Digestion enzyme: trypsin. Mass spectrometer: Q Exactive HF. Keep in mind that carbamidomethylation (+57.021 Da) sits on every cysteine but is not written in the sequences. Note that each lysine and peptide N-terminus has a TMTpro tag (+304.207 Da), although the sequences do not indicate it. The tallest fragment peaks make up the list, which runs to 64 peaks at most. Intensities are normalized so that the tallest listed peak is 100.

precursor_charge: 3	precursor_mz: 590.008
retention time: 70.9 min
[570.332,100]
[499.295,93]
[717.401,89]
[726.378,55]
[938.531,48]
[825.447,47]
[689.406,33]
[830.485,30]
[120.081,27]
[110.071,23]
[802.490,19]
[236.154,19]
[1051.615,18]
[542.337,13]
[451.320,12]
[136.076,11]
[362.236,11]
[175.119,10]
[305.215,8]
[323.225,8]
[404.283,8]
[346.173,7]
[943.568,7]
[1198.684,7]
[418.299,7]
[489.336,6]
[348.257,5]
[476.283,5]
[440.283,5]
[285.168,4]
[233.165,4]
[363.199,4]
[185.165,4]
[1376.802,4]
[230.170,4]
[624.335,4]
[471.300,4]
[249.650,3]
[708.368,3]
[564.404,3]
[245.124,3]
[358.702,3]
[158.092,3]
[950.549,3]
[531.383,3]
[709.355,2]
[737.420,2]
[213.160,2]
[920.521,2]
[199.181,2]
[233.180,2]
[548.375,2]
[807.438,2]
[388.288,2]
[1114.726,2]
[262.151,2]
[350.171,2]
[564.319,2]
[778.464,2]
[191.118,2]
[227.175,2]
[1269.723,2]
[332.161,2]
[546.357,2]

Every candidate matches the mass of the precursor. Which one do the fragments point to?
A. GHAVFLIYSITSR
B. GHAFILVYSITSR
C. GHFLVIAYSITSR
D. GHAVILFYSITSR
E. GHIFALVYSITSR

GHAFILVYSITSR, option B. The b and y ion matches total 10 for A, 16 for B, 8 for C, 10 for D and 12 for E.

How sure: 99%
Ions assigned: 110.071 H immonium, 120.081 F immonium, 136.076 Y immonium, 158.092 y1-17, 175.119 y1, 185.165 int. LV-28, 199.181 int. IL-28, 213.160 int. LV, 227.175 int. IL, 245.124 y2-17, 262.151 y2, 305.215 cleaved tag, 332.161 int. VYS-18, 346.173 y3-17, 350.171 int. VYS, 362.236 b1, 363.199 y3, 471.300 a2, 476.283 y4, 499.295 b2, 542.337 a3, 570.332 b3, 689.406 a4, 708.368 y6-18, 709.355 y6-17, 717.401 b4, 726.378 y6, 802.490 a5, 807.438 y7-18, 825.447 y7, 830.485 b5, 920.521 y8-18, 938.531 y8, 943.568 b6, 1051.615 y9, 1198.684 y10, 1269.723 y11